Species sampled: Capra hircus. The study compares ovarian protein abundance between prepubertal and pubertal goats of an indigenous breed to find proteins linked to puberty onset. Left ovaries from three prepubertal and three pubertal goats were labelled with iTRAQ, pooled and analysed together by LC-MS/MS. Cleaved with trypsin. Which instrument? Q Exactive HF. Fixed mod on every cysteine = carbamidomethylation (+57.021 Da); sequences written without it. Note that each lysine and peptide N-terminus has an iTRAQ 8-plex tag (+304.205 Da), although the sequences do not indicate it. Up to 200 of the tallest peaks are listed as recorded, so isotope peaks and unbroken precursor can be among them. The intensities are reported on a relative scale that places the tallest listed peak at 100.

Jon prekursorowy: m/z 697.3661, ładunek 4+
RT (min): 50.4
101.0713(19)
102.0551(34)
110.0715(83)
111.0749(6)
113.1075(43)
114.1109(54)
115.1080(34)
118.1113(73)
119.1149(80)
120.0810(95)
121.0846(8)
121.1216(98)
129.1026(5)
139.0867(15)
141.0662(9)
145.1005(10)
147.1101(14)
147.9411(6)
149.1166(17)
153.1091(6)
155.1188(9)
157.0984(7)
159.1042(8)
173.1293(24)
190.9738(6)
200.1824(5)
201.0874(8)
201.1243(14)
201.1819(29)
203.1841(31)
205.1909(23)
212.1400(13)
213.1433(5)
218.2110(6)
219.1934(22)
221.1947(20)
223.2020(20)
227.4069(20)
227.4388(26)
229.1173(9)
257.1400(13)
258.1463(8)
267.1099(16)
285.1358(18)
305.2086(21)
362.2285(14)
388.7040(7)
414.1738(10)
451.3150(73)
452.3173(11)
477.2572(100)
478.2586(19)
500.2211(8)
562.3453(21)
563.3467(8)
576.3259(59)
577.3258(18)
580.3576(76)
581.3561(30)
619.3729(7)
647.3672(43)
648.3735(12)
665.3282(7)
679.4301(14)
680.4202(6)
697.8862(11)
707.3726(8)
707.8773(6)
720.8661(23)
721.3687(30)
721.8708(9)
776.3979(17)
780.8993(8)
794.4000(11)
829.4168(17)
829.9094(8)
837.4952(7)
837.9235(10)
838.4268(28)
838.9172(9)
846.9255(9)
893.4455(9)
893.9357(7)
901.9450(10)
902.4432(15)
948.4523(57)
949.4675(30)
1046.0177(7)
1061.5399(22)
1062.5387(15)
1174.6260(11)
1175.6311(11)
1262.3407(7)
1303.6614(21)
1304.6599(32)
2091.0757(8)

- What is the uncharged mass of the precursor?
  The calculation (m/z − 1.00728) × 4 returns 2785.435 Da.

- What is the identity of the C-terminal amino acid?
  Lysine, i.e. K.

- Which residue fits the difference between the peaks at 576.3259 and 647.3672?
  Between the peaks lies a gap of 71.0413, matching alanine (A), for which the residue mass is 71.0371.

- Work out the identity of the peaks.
  101.0713 = Q immonium, 102.0551 = E immonium, 110.0715 = H immonium, 111.0749 = H immonium isotope, 113.1075 = tag reporter, 114.1109 = tag reporter, 115.1080 = tag reporter, 118.1113 = tag reporter, 119.1149 = tag reporter, 121.1216 = tag reporter, 173.1293 = int. TV-CO, 201.0874 = int. AE, 201.1243 = int. TV, 229.1173 = int. DL, 257.1400 = int. HF-CO, 258.1463 = int. GTV, 267.1099 = int. EH, 285.1358 = int. HF, 362.2285 = b_1, 414.1738 = int. EHF, 451.3150 = y_1, 452.3173 = y_1 isotope, 477.2572 = b_2, 478.2586 = b_2 isotope, 500.2211 = int. HFSQ, 562.3453 = y_2-H2O, 563.3467 = y_2-H2O isotope, 576.3259 = b_3, 577.3258 = b_3 isotope, 580.3576 = y_2, 581.3561 = y_2 isotope, 619.3729 = a_4, 647.3672 = b_4, 648.3735 = b_4 isotope, 679.4301 = y_3, 720.8661 = b_11 2+, 721.3687 = b_11 2+ isotope, 721.8708 = b_11 2+ 2nd isotope, 776.3979 = b_5, 794.4000 = b_12 2+, 837.4952 = y_5, 837.9235 = b_13 2+, 901.9450 = b_14 2+, 902.4432 = b_14 2+ isotope, 948.4523 = b_7, 1061.5399 = b_8, 1062.5387 = b_8 isotope, 1174.6260 = b_9, 1175.6311 = b_9 isotope, 1303.6614 = b_10, 1304.6599 = b_10 isotope

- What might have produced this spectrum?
  GDVAEGDLIEHFSQFGTVEK
Probability: 0.99

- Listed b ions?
  b1, b2, b3, b4, b5, b7, b8, b9, b10, b11, b12, b13 and b14.